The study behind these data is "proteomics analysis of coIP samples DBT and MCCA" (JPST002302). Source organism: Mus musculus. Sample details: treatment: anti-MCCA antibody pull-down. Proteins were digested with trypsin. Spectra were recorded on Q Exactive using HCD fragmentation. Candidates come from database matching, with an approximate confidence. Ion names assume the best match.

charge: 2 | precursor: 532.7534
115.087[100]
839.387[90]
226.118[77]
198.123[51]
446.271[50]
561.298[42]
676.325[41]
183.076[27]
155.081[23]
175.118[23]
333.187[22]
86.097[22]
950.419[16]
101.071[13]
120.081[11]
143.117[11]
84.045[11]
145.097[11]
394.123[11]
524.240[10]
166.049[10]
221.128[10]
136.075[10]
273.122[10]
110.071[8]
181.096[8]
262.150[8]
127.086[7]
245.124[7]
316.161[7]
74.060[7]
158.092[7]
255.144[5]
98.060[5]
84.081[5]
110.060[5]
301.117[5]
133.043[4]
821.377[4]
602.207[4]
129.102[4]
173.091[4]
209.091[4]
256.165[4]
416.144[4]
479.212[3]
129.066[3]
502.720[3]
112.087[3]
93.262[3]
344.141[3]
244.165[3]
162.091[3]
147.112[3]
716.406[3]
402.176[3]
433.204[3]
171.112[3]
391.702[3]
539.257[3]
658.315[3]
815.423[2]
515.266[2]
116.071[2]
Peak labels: y1 +R = 175.118 | y2 +S = 262.150 | y3 +A = 333.187 | y4 +I = 446.271 | y5 +D = 561.298 | y6 +D = 676.325 | y7 +Y = 839.387 | b1 +[Delta:H(2)C(2)]-A = 98.060 | b2 +Q = 226.118 | y1-NH3 = 158.092 | y2-NH3 = 245.124 | y3-NH3 = 316.161 | y6-H2O = 658.315 | y7-H2O = 821.377 | y8-NH3 = 950.419 | b2-NH3 = 209.091 | b5-NH3 = 602.207 | a2 = 198.123 | parent-NH3++ = 524.240 | internal YDD = 394.123 | imm Q-NH3 = 84.045 | imm L/I = 86.097 | imm Q = 101.071 | imm R-NH3 = 112.087 | imm Y = 136.075
Best match: [Delta:H(2)C(2)]-AQYDDIASR (probable)
Modified residues: an acetaldehyde adduct on the N-terminus | Theoretical neutral mass: 1063.4934 Da | Residues whose order the peaks leave open: none